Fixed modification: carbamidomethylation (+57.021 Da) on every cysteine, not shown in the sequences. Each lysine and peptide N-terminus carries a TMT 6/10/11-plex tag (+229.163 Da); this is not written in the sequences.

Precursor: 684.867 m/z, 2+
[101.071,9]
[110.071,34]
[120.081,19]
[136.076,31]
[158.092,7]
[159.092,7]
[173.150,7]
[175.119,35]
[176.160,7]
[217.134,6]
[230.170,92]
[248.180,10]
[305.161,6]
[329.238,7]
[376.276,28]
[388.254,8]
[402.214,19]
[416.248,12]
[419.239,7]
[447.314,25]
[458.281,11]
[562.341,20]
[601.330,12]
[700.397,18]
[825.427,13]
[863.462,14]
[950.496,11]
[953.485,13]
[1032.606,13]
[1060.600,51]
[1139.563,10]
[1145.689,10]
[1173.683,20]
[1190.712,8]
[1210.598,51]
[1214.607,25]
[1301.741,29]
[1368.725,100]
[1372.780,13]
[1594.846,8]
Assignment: WQGVYSPFR 99%
PTMs: only the fixed ones; Formula: C63[13C]4H94N15[15N]O15; Monoisotopic mass: 1367.7189 Da; Share of listed intensity explained: 53%; Protein's organism: Homo sapiens; Order not shown by the fragments: P7-F8
Identified fragments: 101.071: immonium Q | 120.081: immonium F | 136.076: immonium Y | 158.092: y_1-NH3 | 159.092: immonium W | 175.119: y_1 | 230.170: whole tag | 305.161: y_2-NH3 | 388.254: a_1 | 402.214: y_3-NH3 | 416.248: b_1 | 419.239: y_3 | 601.330: b_3 | 700.397: b_4 | 825.427: y_7 | 863.462: b_5 | 950.496: b_6 | 953.485: y_8 | 1368.725: precursor

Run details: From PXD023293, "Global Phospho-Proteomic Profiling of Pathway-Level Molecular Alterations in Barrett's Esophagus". The sample material stems from Homo sapiens. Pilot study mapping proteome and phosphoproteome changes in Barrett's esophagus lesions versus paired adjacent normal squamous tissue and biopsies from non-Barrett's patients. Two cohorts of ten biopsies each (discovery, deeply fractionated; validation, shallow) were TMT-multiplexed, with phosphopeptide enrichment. Recorded for this sample: material: esophageal biopsy; multiplexed: Barrett's esophagus, paired adjacent normal and non-Barrett's control biopsies. Protein cleavage by trypsin. Data acquired on Q Exactive HF-X. Processing: isotope clusters collapsed and converted to charge 1; other peaks left as measured.